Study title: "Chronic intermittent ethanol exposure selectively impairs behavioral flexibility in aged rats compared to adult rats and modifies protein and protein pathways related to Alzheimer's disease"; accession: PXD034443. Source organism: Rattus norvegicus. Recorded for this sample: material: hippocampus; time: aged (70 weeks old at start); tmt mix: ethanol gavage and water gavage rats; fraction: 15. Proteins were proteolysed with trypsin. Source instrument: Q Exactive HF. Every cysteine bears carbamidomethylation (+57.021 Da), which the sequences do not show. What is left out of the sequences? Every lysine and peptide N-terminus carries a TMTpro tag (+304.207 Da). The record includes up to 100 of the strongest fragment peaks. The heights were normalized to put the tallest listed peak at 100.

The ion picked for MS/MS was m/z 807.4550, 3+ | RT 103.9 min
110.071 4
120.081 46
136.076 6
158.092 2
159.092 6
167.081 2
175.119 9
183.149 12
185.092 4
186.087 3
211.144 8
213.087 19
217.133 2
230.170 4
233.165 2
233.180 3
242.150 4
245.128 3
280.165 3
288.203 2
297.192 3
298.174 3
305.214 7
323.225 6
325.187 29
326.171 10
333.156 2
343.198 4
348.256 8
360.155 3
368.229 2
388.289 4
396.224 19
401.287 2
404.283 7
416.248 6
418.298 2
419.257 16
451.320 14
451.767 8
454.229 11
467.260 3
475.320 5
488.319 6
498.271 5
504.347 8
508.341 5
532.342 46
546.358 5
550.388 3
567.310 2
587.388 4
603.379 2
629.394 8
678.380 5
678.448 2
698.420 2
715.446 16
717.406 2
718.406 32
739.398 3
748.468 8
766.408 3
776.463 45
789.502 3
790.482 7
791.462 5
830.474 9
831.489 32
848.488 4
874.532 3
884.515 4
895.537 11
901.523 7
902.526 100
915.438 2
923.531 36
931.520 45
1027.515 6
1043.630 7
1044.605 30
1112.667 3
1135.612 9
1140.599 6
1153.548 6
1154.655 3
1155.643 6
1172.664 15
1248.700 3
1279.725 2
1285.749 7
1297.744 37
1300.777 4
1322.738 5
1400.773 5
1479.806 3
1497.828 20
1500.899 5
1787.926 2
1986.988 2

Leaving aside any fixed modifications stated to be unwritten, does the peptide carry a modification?
No.

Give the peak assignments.
m/z 120.081: imm(F)
m/z 158.092: y1-NH3
m/z 175.119: y1
m/z 183.149: int IP-CO
m/z 185.092: int PD-CO
m/z 211.144: int IP
m/z 213.087: int PD
m/z 217.133: int PF-CO
m/z 242.150: int LQ
m/z 245.128: int PF
m/z 288.203: y2
m/z 305.214: intact tag
m/z 325.187: int QIT-H2O
m/z 326.171: int PDL
m/z 343.198: int QIT
m/z 360.155: int FPD
m/z 401.287: y3
m/z 419.257: b1
m/z 454.229: int PDLQ
m/z 488.319: y4
m/z 504.347: a2
m/z 532.342: b2
m/z 567.310: int PDLQI
m/z 587.388: y5
m/z 629.394: b3
m/z 698.420: y6-NH3
m/z 715.446: y6
m/z 748.468: a4
m/z 776.463: b4
m/z 830.474: y7
m/z 895.537: a5
m/z 923.531: b5
m/z 931.520: y8
m/z 1044.605: y9
m/z 1135.612: b7
m/z 1154.655: y10-H2O
m/z 1155.643: y10-NH3
m/z 1172.664: y10
m/z 1248.700: b8
m/z 1285.749: y11
m/z 1400.773: y12
m/z 1479.806: y13-H2O
m/z 1497.828: y13

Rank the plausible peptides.
- NIPFFPDLQITDQVSLLR	almost certain, 99%

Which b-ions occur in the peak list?
b1, b2, b3, b4, b5, b7 and b8.

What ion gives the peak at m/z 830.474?
That peak, m/z 830.474, is y7: the last 7 residues (DQVSLLR), charge 1+.

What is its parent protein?
Nuclear receptor subfamily 2, group F, member 1 (Nr2f1, F2Z3S9), residues 233 to 250; number of other genes with the same peptide: 1.